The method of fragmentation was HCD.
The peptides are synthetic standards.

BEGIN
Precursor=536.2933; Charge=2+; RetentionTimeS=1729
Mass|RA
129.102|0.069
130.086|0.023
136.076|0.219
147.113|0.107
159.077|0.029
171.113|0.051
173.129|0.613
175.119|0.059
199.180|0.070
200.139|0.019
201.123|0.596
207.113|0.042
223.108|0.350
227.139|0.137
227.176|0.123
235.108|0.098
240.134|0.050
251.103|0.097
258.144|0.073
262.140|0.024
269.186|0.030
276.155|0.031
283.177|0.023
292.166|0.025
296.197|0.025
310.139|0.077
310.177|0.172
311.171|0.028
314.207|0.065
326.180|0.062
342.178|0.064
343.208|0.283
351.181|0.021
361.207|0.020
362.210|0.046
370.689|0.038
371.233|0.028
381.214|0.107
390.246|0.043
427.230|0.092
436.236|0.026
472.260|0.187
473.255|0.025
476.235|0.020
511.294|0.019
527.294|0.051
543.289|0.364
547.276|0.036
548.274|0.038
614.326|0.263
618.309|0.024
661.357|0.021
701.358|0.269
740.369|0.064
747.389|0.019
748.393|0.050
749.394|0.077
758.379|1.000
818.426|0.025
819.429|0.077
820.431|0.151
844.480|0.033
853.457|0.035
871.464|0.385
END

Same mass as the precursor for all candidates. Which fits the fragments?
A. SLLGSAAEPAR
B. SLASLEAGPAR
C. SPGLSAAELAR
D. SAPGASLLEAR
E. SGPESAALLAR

Option A. The b and y ions that match come to 11 for A, 5 for B, 1 for C, 2 for D and 1 for E.

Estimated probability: 99%
Ion assignments: 159.077 (int(SA)); 171.113 (int(LG)); 173.129 (a2+); 175.119 (y1+); 199.180 (int(LL-CO)); 201.123 (b2+); 227.176 (int(LL)); 240.134 (int(LGS-H2O)); 258.144 (int(LGS)); 296.197 (b3-H2O+); 314.207 (b3+); 326.180 (y3-NH3+); 342.178 (y7-H2O++); 343.208 (y3+); 351.181 (y7++); 370.689 (y8-H2O++); 427.230 (y9-H2O++); 436.236 (y9++); 543.289 (y5+); 614.326 (y6+); 701.358 (y7+); 740.369 (y8-H2O+); 758.379 (y8+); 853.457 (y9-H2O+); 871.464 (y9+)